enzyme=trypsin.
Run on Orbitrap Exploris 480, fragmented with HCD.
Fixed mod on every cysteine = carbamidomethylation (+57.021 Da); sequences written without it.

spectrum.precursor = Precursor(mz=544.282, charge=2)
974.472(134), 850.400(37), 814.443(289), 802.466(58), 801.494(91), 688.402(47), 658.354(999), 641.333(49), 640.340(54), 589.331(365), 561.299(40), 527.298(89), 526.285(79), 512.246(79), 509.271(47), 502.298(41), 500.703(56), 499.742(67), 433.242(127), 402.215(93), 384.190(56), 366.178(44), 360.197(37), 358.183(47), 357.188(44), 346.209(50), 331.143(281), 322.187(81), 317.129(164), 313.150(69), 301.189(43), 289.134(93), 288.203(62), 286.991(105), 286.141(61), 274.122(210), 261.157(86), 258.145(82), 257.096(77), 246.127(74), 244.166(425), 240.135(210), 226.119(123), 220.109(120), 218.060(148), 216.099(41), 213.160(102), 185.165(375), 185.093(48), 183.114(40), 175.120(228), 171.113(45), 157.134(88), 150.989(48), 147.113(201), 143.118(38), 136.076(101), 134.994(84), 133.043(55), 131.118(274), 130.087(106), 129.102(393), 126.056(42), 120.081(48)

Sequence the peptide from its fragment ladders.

A neutral mass of 1086.549 Da follows from the precursor at m/z 544.282 with charge 2+.

The y ions, taken from the C-terminus, build up from water plus a proton (19.018):
y1 147.113: +128.095 = K
y3 346.209: +199.096 = a gap, perhaps A + Q
y4 433.242: +87.033 = S
y5 561.299: +128.057 = Q
y6 658.354: +97.055 = P
y 814.443: +156.089 = a gap, perhaps R, or G + V
y 974.472: +160.029 = C(+57.02)
Step from the last y ion to MH+: 113.08 = L/I

We read the b series from the N-terminus, starting from a proton (1.007):
b2 274.122: +273.115 = a gap, perhaps C(+57.02) + L/I, or S + W
b3 331.143: +57.021 = G

Joining the ladders at b 331.143 and y 658.354: 99.07 = V

These steps get as far as LCGVPQS[199.096 Da]K, leaving the gaps open. L = Leu or Ile.

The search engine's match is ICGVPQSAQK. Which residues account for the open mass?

199.096 Da is AQ, whose residues add up to 199.096.
The whole peptide comes to 1086.549 Da, against 1086.549 measured.

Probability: 99%
Fragment annotation: y(1) = 147.113, y(3) = 346.209, y(4) = 433.242, y(5) = 561.299, y(6) = 658.354, y(8) = 814.443, y(9) = 974.472, b(2) = 274.122, b(3) = 331.143, y(1)-H2O = 129.102, y(1)-NH3 = 130.087, y(2)-NH3 = 258.145, y(6)-H2O = 640.340, a(2) = 246.127, PQS internal = 313.150, CGV internal = 317.129, PQSA internal = 384.190, PQSAQ internal = 512.246, imm(C(cam)) = 133.043